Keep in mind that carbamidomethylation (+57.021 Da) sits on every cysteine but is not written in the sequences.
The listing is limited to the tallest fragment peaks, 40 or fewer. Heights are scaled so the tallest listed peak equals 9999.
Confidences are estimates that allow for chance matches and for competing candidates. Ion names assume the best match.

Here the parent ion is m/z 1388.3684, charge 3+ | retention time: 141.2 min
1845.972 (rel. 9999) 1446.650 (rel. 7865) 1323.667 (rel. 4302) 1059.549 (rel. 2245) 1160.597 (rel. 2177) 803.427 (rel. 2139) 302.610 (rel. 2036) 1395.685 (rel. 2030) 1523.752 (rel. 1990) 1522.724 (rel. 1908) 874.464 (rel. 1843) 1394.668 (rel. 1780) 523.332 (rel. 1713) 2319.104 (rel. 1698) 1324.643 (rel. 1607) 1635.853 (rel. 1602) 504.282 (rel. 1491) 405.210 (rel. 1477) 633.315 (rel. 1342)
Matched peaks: [(405.210, "y3"), (504.282, "y4"), (633.315, "y5"), (803.427, "y7"), (874.464, "y8"), (1059.549, "y10"), (1160.597, "y11"), (1323.667, "y12"), (1394.668, "y13"), (1522.724, "y14"), (1635.853, "y15"), (1845.972, "y17"), (1446.650, "b13")]
Match: TDDAIIYTHTDEAPALATASFLPIIQAYTGQAGIEVETR
How sure: 0.90
Modifications: none
Monoisotopic mass: 4162.0746 Da
Error: +2.1 ppm
Cleavages seen: 13 of 38
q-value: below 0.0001

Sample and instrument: The analysed material came from Microbacterium sp. Sample conditions: strain: Viu2A. Proteins were cut into peptides with trypsin. MS/MS acquired on Q Exactive HF.